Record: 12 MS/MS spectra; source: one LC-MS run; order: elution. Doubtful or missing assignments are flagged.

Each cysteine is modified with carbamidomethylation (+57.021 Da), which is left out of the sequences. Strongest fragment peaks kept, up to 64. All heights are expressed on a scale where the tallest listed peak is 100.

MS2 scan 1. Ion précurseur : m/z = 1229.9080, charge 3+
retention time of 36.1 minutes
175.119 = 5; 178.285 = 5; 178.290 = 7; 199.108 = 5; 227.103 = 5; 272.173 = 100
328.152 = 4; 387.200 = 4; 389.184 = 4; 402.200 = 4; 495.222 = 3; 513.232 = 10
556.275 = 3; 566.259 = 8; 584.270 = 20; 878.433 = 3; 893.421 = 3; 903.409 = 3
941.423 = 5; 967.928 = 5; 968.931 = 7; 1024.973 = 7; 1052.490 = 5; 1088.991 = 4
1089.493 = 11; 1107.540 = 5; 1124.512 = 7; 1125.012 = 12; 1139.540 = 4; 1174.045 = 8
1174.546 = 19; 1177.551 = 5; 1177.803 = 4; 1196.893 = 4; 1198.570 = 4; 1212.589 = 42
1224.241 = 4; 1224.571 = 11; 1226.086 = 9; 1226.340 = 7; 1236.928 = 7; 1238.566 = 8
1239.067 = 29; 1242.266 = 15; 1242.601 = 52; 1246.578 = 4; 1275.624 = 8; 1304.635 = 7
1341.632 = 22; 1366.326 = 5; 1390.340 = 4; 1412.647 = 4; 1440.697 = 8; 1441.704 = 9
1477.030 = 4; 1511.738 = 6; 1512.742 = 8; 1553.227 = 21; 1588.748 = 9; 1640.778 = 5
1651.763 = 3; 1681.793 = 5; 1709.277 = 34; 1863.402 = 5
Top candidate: TPEGQAPEEIIMDQHEEIEAVEPE(+14.02)ASAEQVDPR
Posterior probability: 0.20
Also possible: TPEGQAPEEIIMDQHEEIEAVEPEASAE(+14.02)QVDPR [0.20]
The doubt is over which residue is modified.
Peak labels under the best match: 175.119 -> y1, 199.108 -> b2, 227.103 -> internal PE, 272.173 -> y2, 328.152 -> b3, 387.200 -> y3, 495.222 -> b5-H2O, 513.232 -> b5, 556.275 -> a6, 566.259 -> b6-H2O, 584.270 -> b6, 903.409 -> b16++, 967.928 -> b17++, 1052.490 -> b10, 1088.991 -> b19++, 1124.512 -> b20++, 1125.012 -> b20++ isotope, 1174.045 -> b21++, 1174.546 -> b21++ isotope, 1212.589 -> y11, 1224.241 -> p-NH3+++, 1224.571 -> p-NH3+++ isotope, 1238.566 -> b22++, 1341.632 -> y12, 1440.697 -> y13, 1441.704 -> y13 isotope, 1511.738 -> y14, 1512.742 -> y14 isotope, 1640.778 -> y15

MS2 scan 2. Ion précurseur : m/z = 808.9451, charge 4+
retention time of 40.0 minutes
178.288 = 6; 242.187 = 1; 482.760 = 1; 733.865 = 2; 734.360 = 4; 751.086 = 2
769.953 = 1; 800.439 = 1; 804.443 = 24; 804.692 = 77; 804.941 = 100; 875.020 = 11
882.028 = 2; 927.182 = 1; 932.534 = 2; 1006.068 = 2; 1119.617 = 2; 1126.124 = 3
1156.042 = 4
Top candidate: QPE(+14.02)VKEEKPE(+14.02)FDPILLRPVDDLELTVR
Posterior probability: 0.10
Also possible: QPEVKE(+14.02)EKPE(+14.02)FDPILLRPVDDLELTVR [0.10]; QPEVKEE(+14.02)KPE(+14.02)FDPILLRPVDDLELTVR [0.10]
The doubt is over which residue is modified.
Peak labels under the best match: 482.760 -> b8-H2O++, 733.865 -> b12-H2O++, 734.360 -> b12-NH3++, 751.086 -> y19+++, 769.953 -> y13++, 804.443 -> p-H2O++++, 804.692 -> p-NH3++++, 804.941 -> p-NH3++++ isotope, 875.020 -> y15++, 932.534 -> y16++, 1006.068 -> y17++, 1126.124 -> y19++

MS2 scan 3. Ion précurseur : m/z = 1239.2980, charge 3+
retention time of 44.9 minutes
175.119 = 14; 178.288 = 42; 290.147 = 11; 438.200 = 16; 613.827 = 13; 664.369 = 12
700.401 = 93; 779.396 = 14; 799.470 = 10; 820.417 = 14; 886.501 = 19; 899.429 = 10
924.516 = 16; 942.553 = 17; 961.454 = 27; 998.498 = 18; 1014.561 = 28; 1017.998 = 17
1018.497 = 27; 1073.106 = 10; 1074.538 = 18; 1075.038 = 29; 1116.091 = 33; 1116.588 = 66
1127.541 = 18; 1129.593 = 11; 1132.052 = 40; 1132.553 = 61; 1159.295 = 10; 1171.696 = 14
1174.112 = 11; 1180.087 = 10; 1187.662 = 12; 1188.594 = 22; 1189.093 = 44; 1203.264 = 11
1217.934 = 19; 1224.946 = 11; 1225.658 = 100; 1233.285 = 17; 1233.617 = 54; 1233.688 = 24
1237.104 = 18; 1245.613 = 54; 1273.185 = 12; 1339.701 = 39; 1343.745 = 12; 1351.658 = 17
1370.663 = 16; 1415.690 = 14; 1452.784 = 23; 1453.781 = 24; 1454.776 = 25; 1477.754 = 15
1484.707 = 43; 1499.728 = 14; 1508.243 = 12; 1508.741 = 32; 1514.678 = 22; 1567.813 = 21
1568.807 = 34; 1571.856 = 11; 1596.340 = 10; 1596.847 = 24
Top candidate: GVSFEIEHVEKDNPPQDLIDLNPNQSVPTLVDR at M+1
Posterior probability: 0.90
Also possible: none close
Chemical formula: C162H256N44O56
Peak labels: 175.119 -> y1, 290.147 -> y2, 438.200 -> internal PPQD, 664.369 -> internal PPQDLI, 700.401 -> y6, 799.470 -> y7, 886.501 -> y8, 899.429 -> b8, 961.454 -> b17++, 998.498 -> b9, 1014.561 -> y9, 1017.998 -> b18++, 1018.497 -> b18++ isotope, 1074.538 -> b19++, 1075.038 -> b19++ isotope, 1116.091 -> y20++, 1116.588 -> y20++ isotope, 1127.541 -> b10, 1132.052 -> b20++, 1132.553 -> b20++ isotope, 1180.087 -> b21-NH3++, 1188.594 -> b21++, 1189.093 -> b21++ isotope, 1225.658 -> y11, 1233.285 -> p-NH3+++, 1233.617 -> p-NH3+++ isotope, 1237.104 -> b22-NH3++, 1245.613 -> b22++, 1339.701 -> y12, 1370.663 -> b12, 1452.784 -> y13, 1453.781 -> y13 isotope, 1454.776 -> y13 2nd isotope, 1484.707 -> b13, 1499.728 -> b27-NH3++, 1508.243 -> b27++, 1508.741 -> b27++ isotope, 1567.813 -> y14, 1568.807 -> y14 isotope

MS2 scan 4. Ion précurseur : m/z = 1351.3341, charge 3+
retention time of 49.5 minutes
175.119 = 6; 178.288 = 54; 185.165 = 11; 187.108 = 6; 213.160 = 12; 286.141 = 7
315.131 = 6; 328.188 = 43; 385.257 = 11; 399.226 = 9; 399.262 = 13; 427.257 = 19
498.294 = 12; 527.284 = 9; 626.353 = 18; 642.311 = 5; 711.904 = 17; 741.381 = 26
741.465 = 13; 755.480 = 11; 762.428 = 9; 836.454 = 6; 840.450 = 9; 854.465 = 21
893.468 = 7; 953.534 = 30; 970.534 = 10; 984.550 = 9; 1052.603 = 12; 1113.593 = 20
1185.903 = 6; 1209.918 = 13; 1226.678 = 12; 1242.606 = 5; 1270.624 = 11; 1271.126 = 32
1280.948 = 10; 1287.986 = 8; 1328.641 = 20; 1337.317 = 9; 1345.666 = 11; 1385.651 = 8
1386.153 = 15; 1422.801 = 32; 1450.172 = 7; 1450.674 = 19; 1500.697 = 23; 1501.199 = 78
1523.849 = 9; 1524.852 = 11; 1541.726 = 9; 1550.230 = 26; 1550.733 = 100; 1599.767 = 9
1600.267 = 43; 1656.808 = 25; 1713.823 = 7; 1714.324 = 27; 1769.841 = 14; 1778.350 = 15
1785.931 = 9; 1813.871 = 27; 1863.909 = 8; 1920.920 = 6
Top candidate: LVDVAQDLVVTEDDCGTHEGIMMTPVIE(+14.02)GGDVKEPLR
Posterior probability: 0.50
Also possible: LVDVAQDLVVTEDDCGTHEGIMMTPVIEGGDVKE(+14.02)PLR [0.20]; LVDVAQDLVVTEDDCGTHEGIMMTPVIEGGD(+14.02)VKEPLR [0.10]
The doubt is over which residue is modified.
Peak labels under the best match: 175.119 -> y1, 185.165 -> a2, 213.160 -> b2, 286.141 -> internal DVA, 315.131 -> internal AQD, 328.188 -> b3, 385.257 -> y3, 399.262 -> a4, 427.257 -> b4, 498.294 -> b5, 626.353 -> b6, 711.904 -> y13++, 741.381 -> b7, 741.465 -> y6, 762.428 -> y14++, 836.454 -> b8-H2O, 854.465 -> b8, 893.468 -> y16++, 953.534 -> b9, 970.534 -> y9, 1052.603 -> b10, 1113.593 -> y10, 1226.678 -> y11, 1270.624 -> y23++, 1271.126 -> y23++ isotope, 1345.666 -> p-NH3+++, 1385.651 -> y25++, 1386.153 -> y25++ isotope, 1422.801 -> y13, 1450.172 -> y26++, 1450.674 -> y26++ isotope, 1500.697 -> y27++, 1501.199 -> y27++ isotope, 1523.849 -> y14, 1524.852 -> y14 isotope, 1541.726 -> b28++, 1550.230 -> y28++, 1599.767 -> y29++, 1713.823 -> y31++, 1769.841 -> b33++, 1785.931 -> y16

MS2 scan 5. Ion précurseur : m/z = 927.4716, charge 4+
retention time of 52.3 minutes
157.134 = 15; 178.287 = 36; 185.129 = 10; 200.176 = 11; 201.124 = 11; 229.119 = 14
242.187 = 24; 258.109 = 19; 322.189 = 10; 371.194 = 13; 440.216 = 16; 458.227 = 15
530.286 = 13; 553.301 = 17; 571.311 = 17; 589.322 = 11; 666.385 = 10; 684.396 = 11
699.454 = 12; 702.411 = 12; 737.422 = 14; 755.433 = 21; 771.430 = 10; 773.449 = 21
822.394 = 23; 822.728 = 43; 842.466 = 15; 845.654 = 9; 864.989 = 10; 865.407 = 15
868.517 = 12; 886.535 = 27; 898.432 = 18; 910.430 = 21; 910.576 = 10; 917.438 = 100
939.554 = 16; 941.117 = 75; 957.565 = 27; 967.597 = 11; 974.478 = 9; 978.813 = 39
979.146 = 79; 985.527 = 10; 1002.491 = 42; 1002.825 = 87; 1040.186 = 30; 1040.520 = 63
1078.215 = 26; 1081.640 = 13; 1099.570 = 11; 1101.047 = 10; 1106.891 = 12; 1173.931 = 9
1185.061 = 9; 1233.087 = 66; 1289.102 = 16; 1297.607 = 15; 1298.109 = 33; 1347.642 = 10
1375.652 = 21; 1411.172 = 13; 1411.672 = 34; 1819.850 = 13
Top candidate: TSSLSILAIAGVEPYQEKPGE(+14.02)EYMNE(+14.02)AQLAHFR
Posterior probability: 0.40
Also possible: TSSLSILAIAGVEPYQEKPGEE(+14.02)YMNE(+14.02)AQLAHFR [0.40]
The doubt is over which residue is modified.
Peak labels under the best match: 157.134 -> internal LA-CO, 185.129 -> internal LA, 201.124 -> internal SL, 229.119 -> internal VE, 258.109 -> b3-H2O, 322.189 -> y2, 371.194 -> b4-H2O, 458.227 -> b5-H2O, 530.286 -> y4, 571.311 -> b6-H2O, 589.322 -> b6, 684.396 -> b7-H2O, 702.411 -> b7, 755.433 -> b8-H2O, 771.430 -> y6, 773.449 -> b8, 822.394 -> y20+++, 822.728 -> y20+++ isotope, 842.466 -> y7, 865.407 -> y21+++, 868.517 -> b9-H2O, 886.535 -> b9, 898.432 -> y22+++, 910.430 -> y15++, 917.438 -> y23+++, 939.554 -> b10-H2O, 941.117 -> y24+++, 957.565 -> b10, 974.478 -> y16++, 978.813 -> y25+++, 979.146 -> y25+++ isotope, 985.527 -> y8, 1002.491 -> y26+++, 1002.825 -> y26+++ isotope, 1040.186 -> y27+++, 1040.520 -> y27+++ isotope, 1099.570 -> y9, 1106.891 -> y29+++, 1233.087 -> y20++, 1289.102 -> y21-NH3++, 1297.607 -> y21++, 1298.109 -> y21++ isotope, 1375.652 -> y23++, 1411.172 -> y24++, 1411.672 -> y24++ isotope, 1819.850 -> y15

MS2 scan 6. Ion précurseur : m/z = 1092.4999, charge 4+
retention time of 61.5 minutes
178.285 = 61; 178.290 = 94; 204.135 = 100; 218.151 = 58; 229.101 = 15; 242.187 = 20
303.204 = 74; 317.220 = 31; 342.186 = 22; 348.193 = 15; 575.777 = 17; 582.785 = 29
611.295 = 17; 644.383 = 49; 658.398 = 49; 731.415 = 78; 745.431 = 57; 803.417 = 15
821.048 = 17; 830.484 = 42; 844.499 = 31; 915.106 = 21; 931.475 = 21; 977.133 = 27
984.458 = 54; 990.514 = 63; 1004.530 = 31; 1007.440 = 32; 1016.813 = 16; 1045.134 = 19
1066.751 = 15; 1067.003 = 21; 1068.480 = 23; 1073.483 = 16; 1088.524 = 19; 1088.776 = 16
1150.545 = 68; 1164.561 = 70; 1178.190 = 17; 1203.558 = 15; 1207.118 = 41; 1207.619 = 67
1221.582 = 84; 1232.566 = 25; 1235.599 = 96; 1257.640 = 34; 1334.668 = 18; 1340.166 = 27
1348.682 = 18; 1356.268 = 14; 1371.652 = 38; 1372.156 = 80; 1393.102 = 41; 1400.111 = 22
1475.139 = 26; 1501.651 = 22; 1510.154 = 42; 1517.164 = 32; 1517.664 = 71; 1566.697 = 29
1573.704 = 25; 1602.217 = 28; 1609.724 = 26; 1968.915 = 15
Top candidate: unassigned

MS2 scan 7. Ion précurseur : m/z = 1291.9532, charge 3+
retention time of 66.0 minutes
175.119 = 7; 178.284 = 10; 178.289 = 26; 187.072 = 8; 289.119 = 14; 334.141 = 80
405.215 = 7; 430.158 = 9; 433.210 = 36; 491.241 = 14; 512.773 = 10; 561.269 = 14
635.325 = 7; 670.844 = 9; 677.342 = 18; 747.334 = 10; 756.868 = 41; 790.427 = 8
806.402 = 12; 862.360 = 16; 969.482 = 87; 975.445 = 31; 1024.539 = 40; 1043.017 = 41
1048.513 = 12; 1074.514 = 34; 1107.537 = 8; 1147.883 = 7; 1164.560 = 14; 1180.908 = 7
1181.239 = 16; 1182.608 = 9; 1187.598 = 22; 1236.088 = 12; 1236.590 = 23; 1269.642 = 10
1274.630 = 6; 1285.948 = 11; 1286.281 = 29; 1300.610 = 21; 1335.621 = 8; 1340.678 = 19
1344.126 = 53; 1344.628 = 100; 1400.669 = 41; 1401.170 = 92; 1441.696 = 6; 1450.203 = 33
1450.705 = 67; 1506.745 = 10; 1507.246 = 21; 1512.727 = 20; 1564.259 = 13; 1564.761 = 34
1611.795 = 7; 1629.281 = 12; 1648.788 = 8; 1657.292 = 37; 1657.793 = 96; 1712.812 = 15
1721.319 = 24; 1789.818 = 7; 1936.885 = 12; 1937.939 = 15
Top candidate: DAFVQGEDIVLSEE(+14.02)NEFPTQVGDASGTPHLSVGCVR
Posterior probability: 0.80
Also possible: DAFVQGEDIVLSE(+14.02)ENEFPTQVGDASGTPHLSVGCVR [0.05]
The doubt is over which residue is modified.
Peak labels under the best match: 175.119 -> y1, 187.072 -> b2, 334.141 -> b3, 405.215 -> a4, 430.158 -> internal QGED, 433.210 -> b4, 491.241 -> y4, 512.773 -> y9++, 561.269 -> b5, 635.325 -> y12++, 670.844 -> y13++, 677.342 -> y6, 747.334 -> b7, 756.868 -> y15++, 790.427 -> y7, 806.402 -> y16++, 862.360 -> b8, 969.482 -> y19++, 975.445 -> b9, 1024.539 -> y9, 1043.017 -> y20++, 1074.514 -> b10, 1107.537 -> y21++, 1164.560 -> y22++, 1180.908 -> y33+++, 1181.239 -> y33+++ isotope, 1182.608 -> y11, 1187.598 -> b11, 1236.088 -> y23++, 1236.590 -> y23++ isotope, 1269.642 -> y12, 1274.630 -> b12, 1285.948 -> p-H2O+++, 1286.281 -> p-NH3+++, 1300.610 -> y24++, 1335.621 -> y25-NH3++, 1340.678 -> y13, 1344.126 -> y25++, 1344.628 -> y25++ isotope, 1400.669 -> y26++, 1401.170 -> y26++ isotope, 1441.696 -> y27-NH3++, 1450.203 -> y27++, 1450.705 -> y27++ isotope, 1506.745 -> y28++, 1507.246 -> y28++ isotope, 1512.727 -> y15, 1564.259 -> y29++, 1564.761 -> y29++ isotope, 1611.795 -> y16, 1648.788 -> y31-NH3++, 1657.292 -> y31++, 1657.793 -> y31++ isotope, 1712.812 -> y32-NH3++, 1721.319 -> y32++, 1789.818 -> b16, 1936.885 -> b17

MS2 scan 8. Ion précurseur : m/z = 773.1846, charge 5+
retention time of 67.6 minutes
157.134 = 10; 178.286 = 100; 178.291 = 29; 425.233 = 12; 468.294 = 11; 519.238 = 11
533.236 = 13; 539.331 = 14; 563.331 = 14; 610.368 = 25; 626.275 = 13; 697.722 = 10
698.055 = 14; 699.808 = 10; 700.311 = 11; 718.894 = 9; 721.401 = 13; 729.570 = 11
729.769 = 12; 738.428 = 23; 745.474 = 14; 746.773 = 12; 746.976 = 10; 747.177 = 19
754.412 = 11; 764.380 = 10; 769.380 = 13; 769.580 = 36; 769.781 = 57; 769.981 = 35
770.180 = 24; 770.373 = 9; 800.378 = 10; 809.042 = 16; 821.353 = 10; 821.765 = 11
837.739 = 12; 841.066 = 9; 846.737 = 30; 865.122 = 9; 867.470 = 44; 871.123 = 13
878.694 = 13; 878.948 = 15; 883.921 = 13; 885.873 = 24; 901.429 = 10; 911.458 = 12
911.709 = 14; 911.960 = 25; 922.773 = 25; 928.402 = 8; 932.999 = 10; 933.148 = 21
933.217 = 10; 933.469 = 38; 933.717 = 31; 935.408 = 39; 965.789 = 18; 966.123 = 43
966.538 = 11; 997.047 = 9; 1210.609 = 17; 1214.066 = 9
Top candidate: MSMGHEVVGHWFNEEVKENLALLDEVEQAAHALK at M+1
Posterior probability: 0.75
Also possible: MSMGHEVVGHWFNEEVKEN(+0.98)LALLDEVEQAAHALK [0.15]
The extra dalton could be deamidation or an isotope peak.
Peak labels under the best match: 425.233 -> y8-H2O++, 468.294 -> y4, 533.236 -> b10++, 539.331 -> y5, 610.368 -> y6, 626.275 -> b11++, 697.722 -> y19+++, 698.055 -> y19+++ isotope, 699.808 -> b12++, 700.311 -> b12++ isotope, 718.894 -> y13++, 721.401 -> y7-NH3, 738.428 -> y7, 746.773 -> y33^5, 746.976 -> y33^5 isotope, 747.177 -> y33^5 2nd isotope, 754.412 -> y14++, 769.380 -> p-H2O^5, 769.580 -> p-NH3^5, 769.781 -> p-NH3^5 isotope, 769.981 -> p-NH3^5 2nd isotope, 770.180 -> p-NH3^5 3rd isotope, 809.042 -> b21+++, 821.353 -> b14++, 821.765 -> y22+++, 846.737 -> b22+++, 867.470 -> y8, 885.873 -> b15++, 922.773 -> b24+++, 928.402 -> b9, 935.408 -> b16++, 965.789 -> b25+++, 966.123 -> b25+++ isotope, 966.538 -> y9, 1210.609 -> y11

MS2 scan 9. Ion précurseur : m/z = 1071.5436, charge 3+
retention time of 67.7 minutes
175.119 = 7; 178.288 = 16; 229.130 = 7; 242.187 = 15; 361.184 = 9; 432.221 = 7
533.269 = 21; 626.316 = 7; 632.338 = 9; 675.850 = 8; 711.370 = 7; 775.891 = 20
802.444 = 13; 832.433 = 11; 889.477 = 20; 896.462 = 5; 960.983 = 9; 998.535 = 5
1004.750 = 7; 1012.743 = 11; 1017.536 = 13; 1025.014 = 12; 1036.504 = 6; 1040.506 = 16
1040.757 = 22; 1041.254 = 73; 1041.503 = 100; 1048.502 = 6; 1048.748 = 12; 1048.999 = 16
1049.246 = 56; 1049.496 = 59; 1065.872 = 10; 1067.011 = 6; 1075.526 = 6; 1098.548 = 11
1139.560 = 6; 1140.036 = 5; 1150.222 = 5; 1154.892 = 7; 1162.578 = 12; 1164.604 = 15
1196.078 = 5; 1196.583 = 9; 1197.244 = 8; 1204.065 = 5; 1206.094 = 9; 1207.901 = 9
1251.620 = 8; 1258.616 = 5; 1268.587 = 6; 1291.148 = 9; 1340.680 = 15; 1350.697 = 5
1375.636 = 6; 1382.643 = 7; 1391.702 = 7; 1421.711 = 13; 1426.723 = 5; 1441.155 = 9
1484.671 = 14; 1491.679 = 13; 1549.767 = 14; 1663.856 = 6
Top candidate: KHEIISEAEAE(+14.02)VAEIQEQFQSGLVTAGER
Posterior probability: 0.20
Also possible: KHEIISEAE(+14.02)AEVAEIQEQFQSGLVTAGER [0.20]; KHE(+14.02)IISEAEAEVAEIQEQFQSGLVTAGER [0.20]; KHEIISE(+14.02)AEAEVAEIQEQFQSGLVTAGER [0.20]
The doubt is over which residue is modified.
Peak labels under the best match: 175.119 -> y1, 361.184 -> y3, 432.221 -> y4, 533.269 -> y5, 626.316 -> b11++, 632.338 -> y6, 675.850 -> b12++, 711.370 -> b13++, 775.891 -> b14++, 802.444 -> y8, 832.433 -> b15++, 889.477 -> y9, 896.462 -> b16++, 960.983 -> b17++, 1017.536 -> y10, 1025.014 -> b18++, 1065.872 -> p-NH3+++, 1098.548 -> b19++, 1162.578 -> b20++, 1164.604 -> y11, 1206.094 -> b21++, 1251.620 -> b11, 1291.148 -> b23++, 1340.680 -> b24++, 1350.697 -> b12, 1426.723 -> b26++, 1549.767 -> y14, 1663.856 -> b15

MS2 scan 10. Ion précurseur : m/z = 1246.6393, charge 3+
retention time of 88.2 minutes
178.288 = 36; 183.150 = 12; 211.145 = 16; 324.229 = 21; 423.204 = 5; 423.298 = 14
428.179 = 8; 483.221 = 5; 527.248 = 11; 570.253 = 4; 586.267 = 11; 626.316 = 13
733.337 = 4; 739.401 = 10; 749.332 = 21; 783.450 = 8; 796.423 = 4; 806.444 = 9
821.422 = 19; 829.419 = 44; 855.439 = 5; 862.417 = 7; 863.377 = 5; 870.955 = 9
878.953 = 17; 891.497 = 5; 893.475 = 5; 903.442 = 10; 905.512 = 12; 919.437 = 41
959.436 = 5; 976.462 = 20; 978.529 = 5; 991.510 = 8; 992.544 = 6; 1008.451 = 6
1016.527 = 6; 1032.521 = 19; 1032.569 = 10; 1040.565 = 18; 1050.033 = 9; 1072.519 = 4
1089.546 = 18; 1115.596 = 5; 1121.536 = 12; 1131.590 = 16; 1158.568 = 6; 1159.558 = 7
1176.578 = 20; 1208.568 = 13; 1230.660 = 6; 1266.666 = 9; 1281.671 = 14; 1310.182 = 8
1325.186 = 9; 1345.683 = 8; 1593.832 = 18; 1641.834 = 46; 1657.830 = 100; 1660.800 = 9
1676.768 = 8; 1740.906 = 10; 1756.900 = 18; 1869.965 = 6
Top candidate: ALMMSTNNILSPANGE(+14.02)PIIVPSQDVVLGLYYM(+15.99)TR
Posterior probability: 0.85
Also possible: none close
Chemical formula: C165H269N41O51S3
Precursor mass error: +2.2 ppm
Peak labels: 183.150 -> internal PI-CO, 211.145 -> internal PI, 324.229 -> internal PII, 423.204 -> y3, 423.298 -> internal PIIV, 428.179 -> internal PSQD, 483.221 -> internal PANGE(+14.02), 527.248 -> internal PSQDV, 586.267 -> y4, 626.316 -> internal PSQDVV, 749.332 -> b7, 829.419 -> y14++, 855.439 -> y7-CH4SO, 862.417 -> y6, 863.377 -> b8, 878.953 -> y15++, 919.437 -> y7, 959.436 -> b9-NH3, 976.462 -> b9, 1032.521 -> y8, 1040.565 -> y18++, 1072.519 -> b10-NH3, 1089.546 -> b10, 1131.590 -> y9, 1158.568 -> b11-H2O, 1159.558 -> b11-NH3, 1176.578 -> b11, 1230.660 -> y10, 1281.671 -> y23++, 1325.186 -> y24++, 1345.683 -> y11, 1593.832 -> y29-H2O++, 1657.830 -> y14, 1756.900 -> y15

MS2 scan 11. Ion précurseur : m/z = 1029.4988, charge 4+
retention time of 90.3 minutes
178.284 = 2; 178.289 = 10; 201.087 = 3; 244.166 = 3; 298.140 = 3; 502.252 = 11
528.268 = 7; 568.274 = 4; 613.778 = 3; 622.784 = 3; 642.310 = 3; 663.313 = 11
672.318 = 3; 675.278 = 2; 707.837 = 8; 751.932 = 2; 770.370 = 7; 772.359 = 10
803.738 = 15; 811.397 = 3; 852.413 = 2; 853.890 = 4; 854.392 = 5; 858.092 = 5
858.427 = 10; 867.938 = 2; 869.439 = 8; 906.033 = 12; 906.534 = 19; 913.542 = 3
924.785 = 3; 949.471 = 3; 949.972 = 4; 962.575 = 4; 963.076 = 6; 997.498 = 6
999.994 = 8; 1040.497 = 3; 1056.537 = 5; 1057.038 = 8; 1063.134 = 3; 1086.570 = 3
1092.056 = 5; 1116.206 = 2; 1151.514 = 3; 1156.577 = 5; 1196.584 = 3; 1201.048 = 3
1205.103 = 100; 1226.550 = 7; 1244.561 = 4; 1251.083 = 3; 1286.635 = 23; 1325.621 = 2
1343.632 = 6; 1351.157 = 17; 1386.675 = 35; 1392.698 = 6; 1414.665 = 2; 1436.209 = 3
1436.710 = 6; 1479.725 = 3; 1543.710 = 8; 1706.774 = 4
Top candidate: IEDGINQVQCSVAEYPEAITYLLEQYDRVEAE(+14.02)EAR
Posterior probability: 0.15
Also possible: IEDGINQVQCSVAEYPEAITYLLEQYDRVE(+14.02)AEEAR [0.15]; IEDGINQVQCSVAEYPEAITYLLEQYDRVEAEE(+14.02)AR [0.15]; IEDGINQVQCSVAEYPEAITYLLE(+14.02)QYDRVEAEEAR [0.15]
The doubt is over which residue is modified.
Peak labels under the best match: 201.087 -> internal AE, 298.140 -> internal PEA, 528.268 -> b5, 642.310 -> b6, 770.370 -> b7, 803.738 -> y20+++, 811.397 -> y13++, 852.413 -> b8-NH3, 858.092 -> y21+++, 858.427 -> y21+++ isotope, 867.938 -> y14++, 869.439 -> b8, 924.785 -> y23+++, 949.471 -> y15++, 949.972 -> y15++ isotope, 997.498 -> b9, 999.994 -> y16++, 1056.537 -> y17++, 1057.038 -> y17++ isotope, 1092.056 -> y18++, 1156.577 -> y19++, 1196.584 -> y30+++, 1205.103 -> y20++, 1226.550 -> b11-H2O, 1244.561 -> b11, 1286.635 -> y21++, 1325.621 -> b12-H2O, 1343.632 -> b12, 1351.157 -> y22++, 1386.675 -> y23++, 1414.665 -> b13, 1436.209 -> y24++, 1436.710 -> y24++ isotope, 1479.725 -> y25++, 1543.710 -> b14, 1706.774 -> b15

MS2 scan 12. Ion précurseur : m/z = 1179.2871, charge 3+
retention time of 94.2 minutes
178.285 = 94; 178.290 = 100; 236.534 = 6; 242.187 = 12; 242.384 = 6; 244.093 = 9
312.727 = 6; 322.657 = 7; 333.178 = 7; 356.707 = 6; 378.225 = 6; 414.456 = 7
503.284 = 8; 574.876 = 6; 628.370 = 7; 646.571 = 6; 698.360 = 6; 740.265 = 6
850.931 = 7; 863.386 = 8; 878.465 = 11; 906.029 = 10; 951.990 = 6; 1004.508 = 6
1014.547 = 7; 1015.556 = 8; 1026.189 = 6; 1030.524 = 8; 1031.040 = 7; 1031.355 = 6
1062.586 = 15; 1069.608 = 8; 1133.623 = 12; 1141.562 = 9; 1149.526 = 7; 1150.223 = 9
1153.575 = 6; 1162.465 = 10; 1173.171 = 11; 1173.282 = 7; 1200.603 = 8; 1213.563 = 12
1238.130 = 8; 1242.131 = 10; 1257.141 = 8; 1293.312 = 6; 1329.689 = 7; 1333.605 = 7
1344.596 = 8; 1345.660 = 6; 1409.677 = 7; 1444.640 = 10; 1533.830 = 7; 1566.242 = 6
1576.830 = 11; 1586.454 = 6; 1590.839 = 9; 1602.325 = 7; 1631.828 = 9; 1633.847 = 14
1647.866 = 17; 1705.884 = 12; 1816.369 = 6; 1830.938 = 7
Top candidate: unknown

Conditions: This sample is of Escherichia coli origin. Experimental condition: fraction: peptide SEC fraction 5. Enzyme used for proteolysis: trypsin. Fragmentation: HCD; instrument: Orbitrap Fusion Lumos.